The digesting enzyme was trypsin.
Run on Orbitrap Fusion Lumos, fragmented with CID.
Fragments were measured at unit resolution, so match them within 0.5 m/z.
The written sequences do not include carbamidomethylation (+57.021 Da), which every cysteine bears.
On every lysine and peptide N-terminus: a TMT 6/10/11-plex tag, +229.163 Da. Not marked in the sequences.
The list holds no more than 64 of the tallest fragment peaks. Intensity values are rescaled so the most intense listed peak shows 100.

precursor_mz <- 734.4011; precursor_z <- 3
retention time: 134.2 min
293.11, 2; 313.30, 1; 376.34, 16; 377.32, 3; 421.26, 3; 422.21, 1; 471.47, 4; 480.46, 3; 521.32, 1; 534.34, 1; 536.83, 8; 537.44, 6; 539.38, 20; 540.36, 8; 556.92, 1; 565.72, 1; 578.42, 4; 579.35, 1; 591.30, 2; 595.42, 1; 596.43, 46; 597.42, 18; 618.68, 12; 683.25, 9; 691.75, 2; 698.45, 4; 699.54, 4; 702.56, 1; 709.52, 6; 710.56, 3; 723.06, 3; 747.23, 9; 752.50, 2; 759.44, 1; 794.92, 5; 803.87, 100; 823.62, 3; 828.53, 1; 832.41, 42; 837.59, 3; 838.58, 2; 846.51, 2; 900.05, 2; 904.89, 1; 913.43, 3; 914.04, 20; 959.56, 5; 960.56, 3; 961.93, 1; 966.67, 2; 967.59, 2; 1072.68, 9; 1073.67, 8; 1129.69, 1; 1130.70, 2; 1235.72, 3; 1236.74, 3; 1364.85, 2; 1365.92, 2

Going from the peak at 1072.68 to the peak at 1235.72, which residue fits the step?
The observed gap, 163.04, agrees with the residue mass of tyrosine (Y), 163.06.

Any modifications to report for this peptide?
None.

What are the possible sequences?
TANEGGSLLYEQLGYK
Match probability: 99%
Other possibilities: none found

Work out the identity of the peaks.
  376.34 y1
  377.32 y1 isotope
  471.47 b8-H2O²⁺
  480.46 b8²⁺
  536.83 b9²⁺
  539.38 y2
  540.36 y2 isotope
  578.42 y3-H2O
  579.35 y3-H2O isotope
  596.43 y3
  597.42 y3 isotope
  618.68 b10²⁺
  683.25 b11²⁺
  709.52 y4
  710.56 y4 isotope
  747.23 b12²⁺
  759.44 b6
  803.87 b13²⁺
  832.41 b14²⁺
  837.59 y5
  838.58 y5 isotope
  846.51 b7
  913.43 b15²⁺
  959.56 b8
  960.56 b8 isotope
  966.67 y6
  967.59 y6 isotope
  1072.68 b9
  1235.72 b10

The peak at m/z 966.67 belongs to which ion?
At m/z 966.67: y6, corresponding to the last 6 residues (EQLGYK), charge 1+.

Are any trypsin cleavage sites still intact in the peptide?
No.

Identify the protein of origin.
Sodium-coupled neutral amino acid symporter 2 (SLC38A2, Q96QD8), residues 125 to 140.

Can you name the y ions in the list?
y1, y2, y3, y4, y5 and y6.